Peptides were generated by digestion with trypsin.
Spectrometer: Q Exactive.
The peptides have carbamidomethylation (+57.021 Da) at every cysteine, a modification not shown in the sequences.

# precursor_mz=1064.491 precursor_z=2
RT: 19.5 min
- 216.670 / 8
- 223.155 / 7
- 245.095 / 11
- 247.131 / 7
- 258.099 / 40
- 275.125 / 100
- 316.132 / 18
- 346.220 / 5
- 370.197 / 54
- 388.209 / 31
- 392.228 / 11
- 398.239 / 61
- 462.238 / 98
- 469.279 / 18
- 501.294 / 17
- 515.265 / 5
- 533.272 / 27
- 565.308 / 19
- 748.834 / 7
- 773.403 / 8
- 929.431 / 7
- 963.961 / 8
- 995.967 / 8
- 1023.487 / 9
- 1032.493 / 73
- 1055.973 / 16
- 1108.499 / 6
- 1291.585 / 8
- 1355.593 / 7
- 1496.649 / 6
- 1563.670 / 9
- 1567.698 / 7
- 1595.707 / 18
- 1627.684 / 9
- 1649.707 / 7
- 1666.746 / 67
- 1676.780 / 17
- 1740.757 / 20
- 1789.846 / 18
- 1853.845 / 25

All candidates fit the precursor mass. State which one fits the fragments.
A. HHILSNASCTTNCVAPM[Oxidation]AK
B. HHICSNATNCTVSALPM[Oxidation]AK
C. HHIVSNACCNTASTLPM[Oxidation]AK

Choice A (HHILSNASCTTNCVAPM[Oxidation]AK). Matching b and y ions: 16 for A, 7 for B and 7 for C.

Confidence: 99%
Marked peaks: 275.125 b2 | 462.238 y4 | 1032.493 precursor-CH4SO++ | 1666.746 b15 | 398.239 y4-CH4SO | 370.197 b3-H2O | 388.209 b3 | 533.272 y5 | 1853.845 y17 | 1740.757 y16 | 1595.707 b14 | 469.279 y5-CH4SO | 1789.846 y17-CH4SO | 316.132 internal APM[Oxidation] | 1676.780 y16-CH4SO | 501.294 b4 | 1055.973 precursor-NH3++ | 245.095 internal PM[Oxidation] | 1627.684 y15 | 995.967 y18++ | 963.961 y18-CH4SO++ | 773.403 b7 | 1291.585 y12-CH4SO | 1355.593 y12 | 1649.707 b15-NH3 | 247.131 a2 | 748.834 b13++ | 1496.649 b13 | 1108.499 y10